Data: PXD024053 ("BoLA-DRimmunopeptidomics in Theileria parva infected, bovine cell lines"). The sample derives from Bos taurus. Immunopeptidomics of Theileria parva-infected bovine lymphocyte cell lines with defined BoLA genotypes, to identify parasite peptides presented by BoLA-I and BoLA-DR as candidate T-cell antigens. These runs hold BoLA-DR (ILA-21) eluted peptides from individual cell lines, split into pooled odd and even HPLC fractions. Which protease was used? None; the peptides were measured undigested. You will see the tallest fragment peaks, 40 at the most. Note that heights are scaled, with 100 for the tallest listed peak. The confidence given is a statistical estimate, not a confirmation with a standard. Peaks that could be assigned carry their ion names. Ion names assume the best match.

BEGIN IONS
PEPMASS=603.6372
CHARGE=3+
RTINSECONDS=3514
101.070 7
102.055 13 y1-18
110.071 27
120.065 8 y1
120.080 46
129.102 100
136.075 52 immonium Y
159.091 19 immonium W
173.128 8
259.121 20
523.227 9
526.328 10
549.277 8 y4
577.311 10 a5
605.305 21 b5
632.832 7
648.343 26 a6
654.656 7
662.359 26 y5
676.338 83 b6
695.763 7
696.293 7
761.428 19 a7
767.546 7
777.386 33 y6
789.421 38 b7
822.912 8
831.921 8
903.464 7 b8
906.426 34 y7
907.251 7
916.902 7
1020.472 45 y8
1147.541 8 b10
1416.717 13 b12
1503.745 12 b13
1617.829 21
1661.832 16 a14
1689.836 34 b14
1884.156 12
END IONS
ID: GRDYLALNEDLRSWT
Confidence in the match: weak
Other candidates: GRDYIALNEDLRSWT, weak